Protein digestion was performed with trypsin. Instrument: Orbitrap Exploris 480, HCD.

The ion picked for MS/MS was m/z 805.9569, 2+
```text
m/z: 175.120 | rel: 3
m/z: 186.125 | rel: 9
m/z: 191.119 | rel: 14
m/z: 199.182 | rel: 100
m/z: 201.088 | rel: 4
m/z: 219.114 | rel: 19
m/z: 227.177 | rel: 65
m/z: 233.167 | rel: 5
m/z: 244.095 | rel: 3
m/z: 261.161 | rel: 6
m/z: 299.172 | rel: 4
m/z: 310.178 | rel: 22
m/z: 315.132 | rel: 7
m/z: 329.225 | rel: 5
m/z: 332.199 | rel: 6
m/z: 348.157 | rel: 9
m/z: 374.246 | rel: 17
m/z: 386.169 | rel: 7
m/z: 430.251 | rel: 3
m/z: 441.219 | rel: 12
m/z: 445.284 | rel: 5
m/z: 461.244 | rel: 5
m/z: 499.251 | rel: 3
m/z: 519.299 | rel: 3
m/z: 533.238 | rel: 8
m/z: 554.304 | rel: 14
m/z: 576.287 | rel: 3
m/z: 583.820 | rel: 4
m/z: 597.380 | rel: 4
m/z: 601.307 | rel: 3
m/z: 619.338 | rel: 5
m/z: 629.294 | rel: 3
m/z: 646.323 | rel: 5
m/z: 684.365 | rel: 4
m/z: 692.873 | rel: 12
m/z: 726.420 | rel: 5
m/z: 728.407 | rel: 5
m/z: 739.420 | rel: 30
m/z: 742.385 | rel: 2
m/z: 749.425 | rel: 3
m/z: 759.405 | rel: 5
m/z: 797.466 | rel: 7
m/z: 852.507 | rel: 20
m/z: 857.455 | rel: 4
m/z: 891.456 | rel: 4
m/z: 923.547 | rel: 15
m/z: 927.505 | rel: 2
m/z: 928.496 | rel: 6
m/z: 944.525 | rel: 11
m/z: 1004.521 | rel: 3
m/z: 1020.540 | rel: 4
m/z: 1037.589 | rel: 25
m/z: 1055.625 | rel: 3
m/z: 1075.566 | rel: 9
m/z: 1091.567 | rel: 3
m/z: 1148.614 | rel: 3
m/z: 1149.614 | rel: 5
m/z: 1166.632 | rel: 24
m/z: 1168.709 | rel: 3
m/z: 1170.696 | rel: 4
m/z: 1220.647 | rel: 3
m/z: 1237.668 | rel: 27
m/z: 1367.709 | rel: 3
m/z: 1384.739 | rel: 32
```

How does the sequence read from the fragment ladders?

The precursor is at m/z 805.9569, its charge is 2+, and its neutral mass is 1609.899 Da.

We read the y series from the C-terminus, starting from water plus a proton (19.018):
y2 310.178: +291.160 = possibly K + Y
y3 441.219: +131.041 = M
y4 554.304: +113.085 = L/I
y5 739.420: +185.116 = K(+57.02)
y6 852.507: +113.087 = L/I
y7 923.547: +71.040 = A
y8 1037.589: +114.042 = N
y9 1166.632: +129.043 = E
y10 1237.668: +71.036 = A
y11 1384.739: +147.071 = F
The gap from the last y ion to the whole peptide (MH+) is 226.17, which corresponds to possibly L/I + L/I

In the b series, reading runs from the N-terminus and begins at a proton (1.007):
b2 227.177: +226.170 = possibly L/I + L/I
b3 374.246: +147.069 = F
b4 445.284: +71.038 = A
b? 759.405: +314.121 = possibly Q + W
b? 1170.696: +411.291 = a gap, left open
Between the last b ion and the whole peptide (MH+ - H2O): 422.20 = a gap, left open

Sequence with mass gaps: [gap 226.170]FAENALK(+57.02)LM[gap 291.160]. Leu and Ile weigh the same, so both are written L.

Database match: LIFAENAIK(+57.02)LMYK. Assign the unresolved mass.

226.170: LI, 226.168 by calculation
291.160: YK, 291.158 by calculation
Calculated mass 1609.890 Da; observed 1609.899 Da.

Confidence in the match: high
Fragment matches: 191.12 int FA-CO | 199.18 a2 | 201.09 int AE | 219.11 int FA | 227.18 b2 | 233.17 int IF-CO | 244.10 int EN | 261.16 int IF | 299.17 int NAI | 310.18 y2 | 315.13 int AEN | 332.20 int IFA | 348.16 int FAE | 374.25 b3 | 386.17 int AENA | 430.25 int K(+57.02)LM | 441.22 y3 | 445.28 b4 | 461.24 int IFAE | 519.30 y8++ | 554.30 y4 | 583.82 y9++ | 619.34 y10++ | 684.37 y11-NH3++ | 692.87 y11++ | 739.42 y5 | 742.39 b7-NH3 | 759.41 b7 | 852.51 y6 | 923.55 y7 | 1037.59 y8 | 1148.61 y9-H2O | 1149.61 y9-NH3 | 1166.63 y9 | 1170.70 b10 | 1220.65 y10-NH3 | 1237.67 y10 | 1367.71 y11-NH3 | 1384.74 y11